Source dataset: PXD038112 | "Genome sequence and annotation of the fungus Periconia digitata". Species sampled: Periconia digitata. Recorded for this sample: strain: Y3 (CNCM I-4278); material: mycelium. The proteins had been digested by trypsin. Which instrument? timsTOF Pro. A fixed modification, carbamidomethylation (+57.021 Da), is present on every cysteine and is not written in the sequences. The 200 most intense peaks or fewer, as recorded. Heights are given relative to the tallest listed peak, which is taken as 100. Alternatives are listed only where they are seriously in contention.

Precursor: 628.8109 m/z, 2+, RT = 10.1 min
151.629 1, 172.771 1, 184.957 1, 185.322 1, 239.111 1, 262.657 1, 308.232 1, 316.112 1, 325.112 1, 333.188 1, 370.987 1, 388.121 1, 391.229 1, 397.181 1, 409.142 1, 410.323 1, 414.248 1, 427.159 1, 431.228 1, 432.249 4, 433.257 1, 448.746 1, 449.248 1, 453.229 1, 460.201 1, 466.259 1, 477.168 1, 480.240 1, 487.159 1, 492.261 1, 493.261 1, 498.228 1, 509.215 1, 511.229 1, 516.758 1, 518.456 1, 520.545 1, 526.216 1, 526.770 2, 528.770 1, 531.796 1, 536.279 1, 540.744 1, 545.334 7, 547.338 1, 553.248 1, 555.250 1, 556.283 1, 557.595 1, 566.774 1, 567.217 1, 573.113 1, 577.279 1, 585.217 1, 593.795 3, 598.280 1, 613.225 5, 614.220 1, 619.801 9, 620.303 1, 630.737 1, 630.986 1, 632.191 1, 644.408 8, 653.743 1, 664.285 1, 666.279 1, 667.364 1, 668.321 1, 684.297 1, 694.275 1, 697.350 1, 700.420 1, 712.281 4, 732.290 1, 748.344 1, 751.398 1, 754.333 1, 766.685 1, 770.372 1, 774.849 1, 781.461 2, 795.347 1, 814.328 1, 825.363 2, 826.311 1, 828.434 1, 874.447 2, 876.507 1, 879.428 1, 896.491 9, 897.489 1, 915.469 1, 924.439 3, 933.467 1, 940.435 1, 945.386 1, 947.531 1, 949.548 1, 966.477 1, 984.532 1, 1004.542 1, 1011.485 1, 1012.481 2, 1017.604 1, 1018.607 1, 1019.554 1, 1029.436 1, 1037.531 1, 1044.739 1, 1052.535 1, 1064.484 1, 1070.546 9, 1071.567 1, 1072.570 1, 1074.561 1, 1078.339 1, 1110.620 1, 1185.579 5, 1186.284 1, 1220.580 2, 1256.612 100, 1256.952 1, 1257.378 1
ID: ADSSN(+0.98)HVIVSAR
ID confidence: 99%
Not ruled out: -
Calculated monoisotopic mass: 1255.6157 Da; Precursor mass error: -6.7 ppm; Bond coverage: 9 of 11; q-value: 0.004; Protein match: Short chain dehydrogenase (PDIGIT_LOCUS2710, A0A9W4U8N1); Location: 28-39; Taxon: Periconia digitata; Measured neutral mass: 1255.607 Da
Interpreted peaks: 1256.612 [precursor], 619.801 [precursor-H2O++], 1070.546 [y10], 896.491 [y8], 644.408 [y6], 545.334 [y5], 1185.579 [y11], 613.225 [b6], 712.281 [b7], 432.249 [y4], 924.439 [b9], 781.461 [y7], 526.770 [y10-H2O++], 825.363 [b8], 620.303 [precursor-H2O++ iso1], 492.261 [y9++], 333.188 [y3], 391.229 [y7++], 585.217 [a6], 694.275 [b7-H2O], 448.746 [y8++], 414.248 [y4-H2O], 1064.484 [b11-H2O], 1052.535 [y10-H2O], 966.477 [y9-NH3], 897.489 [y8 iso1]